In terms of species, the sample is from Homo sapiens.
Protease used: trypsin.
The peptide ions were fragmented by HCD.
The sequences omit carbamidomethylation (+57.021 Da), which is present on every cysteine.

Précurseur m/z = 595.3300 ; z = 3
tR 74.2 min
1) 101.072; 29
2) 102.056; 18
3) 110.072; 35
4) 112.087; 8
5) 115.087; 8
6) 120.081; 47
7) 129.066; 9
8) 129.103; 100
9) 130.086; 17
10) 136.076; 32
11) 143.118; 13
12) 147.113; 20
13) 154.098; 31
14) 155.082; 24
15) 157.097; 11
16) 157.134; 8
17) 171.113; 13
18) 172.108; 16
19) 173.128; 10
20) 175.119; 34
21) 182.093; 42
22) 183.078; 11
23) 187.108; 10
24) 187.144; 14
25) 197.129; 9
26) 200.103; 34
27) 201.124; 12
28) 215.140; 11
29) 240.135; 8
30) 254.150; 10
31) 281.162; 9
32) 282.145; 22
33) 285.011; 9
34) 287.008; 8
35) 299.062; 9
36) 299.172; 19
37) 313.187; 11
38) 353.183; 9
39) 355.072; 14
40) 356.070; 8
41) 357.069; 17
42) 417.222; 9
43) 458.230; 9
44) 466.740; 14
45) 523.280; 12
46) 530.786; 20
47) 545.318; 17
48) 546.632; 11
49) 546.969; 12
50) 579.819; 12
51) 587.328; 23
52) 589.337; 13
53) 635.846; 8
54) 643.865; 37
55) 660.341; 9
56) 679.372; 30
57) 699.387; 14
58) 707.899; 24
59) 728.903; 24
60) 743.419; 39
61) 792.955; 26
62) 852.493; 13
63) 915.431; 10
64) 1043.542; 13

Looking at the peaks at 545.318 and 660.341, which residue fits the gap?
Taking the difference yields 115.023, in agreement with aspartate (D), residue mass 115.027.

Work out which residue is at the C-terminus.
Lysine, written K.

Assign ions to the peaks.
101.072 is a1 | 112.087 is imm R-NH3 | 120.081 is imm F | 129.103 is y1-H2O | 130.086 is y1-NH3 | 143.118 is AV-CO internal | 147.113 is y1 | 171.113 is AV internal | 172.108 is a2 | 182.093 is b2-H2O | 183.078 is b2-NH3 | 200.103 is b2 | 281.162 is b3-H2O | 282.145 is b3-NH3 | 299.172 is b3 | 313.187 is AQI internal | 353.183 is b4-NH3 | 530.786 is y8 2+ | 545.318 is y4 | 587.328 is y9 2+ | 589.337 is precursor-H2O 3+ | 643.865 is y10 2+ | 660.341 is y5 | 699.387 is y11-NH3 2+ | 707.899 is y11 2+ | 743.419 is y12 2+ | 792.955 is y13 2+ | 1043.542 is y8-NH3

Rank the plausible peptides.
QAVAQILPFRDQNRK (prob. 0.90)